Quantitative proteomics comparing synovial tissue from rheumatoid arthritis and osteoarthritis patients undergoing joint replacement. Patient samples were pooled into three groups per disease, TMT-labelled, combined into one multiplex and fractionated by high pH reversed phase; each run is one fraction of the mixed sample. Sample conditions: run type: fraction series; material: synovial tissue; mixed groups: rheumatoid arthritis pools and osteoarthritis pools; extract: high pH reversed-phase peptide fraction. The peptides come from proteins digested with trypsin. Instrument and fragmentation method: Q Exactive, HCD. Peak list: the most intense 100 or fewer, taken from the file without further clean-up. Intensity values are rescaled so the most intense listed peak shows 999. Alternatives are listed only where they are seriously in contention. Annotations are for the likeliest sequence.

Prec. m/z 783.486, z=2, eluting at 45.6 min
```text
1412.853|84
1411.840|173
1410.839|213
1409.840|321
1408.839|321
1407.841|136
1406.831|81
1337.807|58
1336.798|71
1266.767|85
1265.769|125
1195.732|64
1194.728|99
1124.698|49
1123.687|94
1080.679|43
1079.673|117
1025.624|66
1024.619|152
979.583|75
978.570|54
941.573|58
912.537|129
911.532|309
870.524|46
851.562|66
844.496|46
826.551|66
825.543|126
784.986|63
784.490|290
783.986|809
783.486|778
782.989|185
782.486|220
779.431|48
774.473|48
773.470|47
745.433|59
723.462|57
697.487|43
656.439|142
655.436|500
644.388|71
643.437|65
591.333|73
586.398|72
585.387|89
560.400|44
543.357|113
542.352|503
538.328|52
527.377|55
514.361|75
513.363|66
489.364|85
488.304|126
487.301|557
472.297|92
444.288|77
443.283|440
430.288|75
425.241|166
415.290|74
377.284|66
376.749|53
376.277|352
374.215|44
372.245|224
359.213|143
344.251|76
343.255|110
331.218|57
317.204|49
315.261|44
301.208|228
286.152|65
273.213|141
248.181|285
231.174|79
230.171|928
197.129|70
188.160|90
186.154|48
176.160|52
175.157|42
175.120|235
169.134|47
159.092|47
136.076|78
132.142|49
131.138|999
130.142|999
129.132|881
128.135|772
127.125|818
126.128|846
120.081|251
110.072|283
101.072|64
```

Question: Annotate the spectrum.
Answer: y1 175.12 | y3 374.22 | y4 487.30 | y8 911.53 | y9 1024.62 | y10 1123.69 | y11 1194.73 | y12 1265.77 | b1 301.21 | b2 372.25 | b3 443.28 | b4 542.35 | b5 655.44 | b7 851.56 | b9 1079.67 | y2-NH3 286.15 | a1 273.21 | a2 344.25 | a3 415.29 | prec-H2O^2 774.47 | prec^2 783.49 | PVLD internal 425.24 | PVLDL internal 538.33 | immonium Q 101.07 | whole tag 230.17 | reporter ion 126.13 | reporter ion 127.13 | reporter ion 128.14 | reporter ion 129.13 | reporter ion 130.14 | reporter ion 131.14 | reporter ion+i 132.14 | whole tag+i 231.17 | b3+i 444.29 | y4+i 488.30 | b4+i 543.36 | b5+i 656.44 | prec^2+i 783.99 | prec^2+2i 784.49 | prec^2+3i 784.99 | y8+i 912.54 | y9+i 1025.62 | b9+i 1080.68 | y10+i 1124.70 | y11+i 1195.73 | y12+i 1266.77

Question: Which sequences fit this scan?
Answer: [TMT6plex]-AAAVLPVLDLAQR
Probability correct: 99%

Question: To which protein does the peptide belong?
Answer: NADH dehydrogenase [ubiquinone] flavoprotein 2, mitochondrial (NDUFV2, P19404), residues 76 to 88.